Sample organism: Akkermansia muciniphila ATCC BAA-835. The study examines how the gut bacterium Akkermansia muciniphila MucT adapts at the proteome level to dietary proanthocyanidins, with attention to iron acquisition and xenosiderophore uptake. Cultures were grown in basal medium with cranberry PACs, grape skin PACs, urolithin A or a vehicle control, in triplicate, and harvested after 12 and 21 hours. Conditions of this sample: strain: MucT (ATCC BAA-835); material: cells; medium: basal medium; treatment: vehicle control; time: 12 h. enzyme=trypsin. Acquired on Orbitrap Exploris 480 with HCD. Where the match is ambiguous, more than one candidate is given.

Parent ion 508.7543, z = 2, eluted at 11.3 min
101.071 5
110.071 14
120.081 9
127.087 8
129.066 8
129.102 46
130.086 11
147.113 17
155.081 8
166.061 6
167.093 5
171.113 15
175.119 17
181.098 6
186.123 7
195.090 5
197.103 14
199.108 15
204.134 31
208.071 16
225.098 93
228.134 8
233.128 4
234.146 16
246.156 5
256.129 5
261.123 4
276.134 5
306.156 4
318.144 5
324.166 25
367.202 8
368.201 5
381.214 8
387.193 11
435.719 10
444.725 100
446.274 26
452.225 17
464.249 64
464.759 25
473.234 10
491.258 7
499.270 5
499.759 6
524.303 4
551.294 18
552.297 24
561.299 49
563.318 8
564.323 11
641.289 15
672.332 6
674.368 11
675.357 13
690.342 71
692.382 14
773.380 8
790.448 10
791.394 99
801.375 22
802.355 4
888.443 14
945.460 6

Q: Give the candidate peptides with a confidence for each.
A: AGPTEDSIAR - 0.99

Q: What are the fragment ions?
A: y_8++ 444.725; y_7 791.394; y_6 690.342; y_5 561.299; y_4 446.274; y_1 175.119; y_8 888.443; y_7-H2O++ 387.193; y_8-H2O++ 435.719; y_9++ 473.234; b_2 129.066; y_7-H2O 773.380; y_6-H2O 672.332; y_9 945.460; a_2 101.071; int. GPT 256.129; y_2 246.156

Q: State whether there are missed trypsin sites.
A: The peptide contains none.

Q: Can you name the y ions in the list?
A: y1, y2, y4, y5, y6, y7, y8 and y9.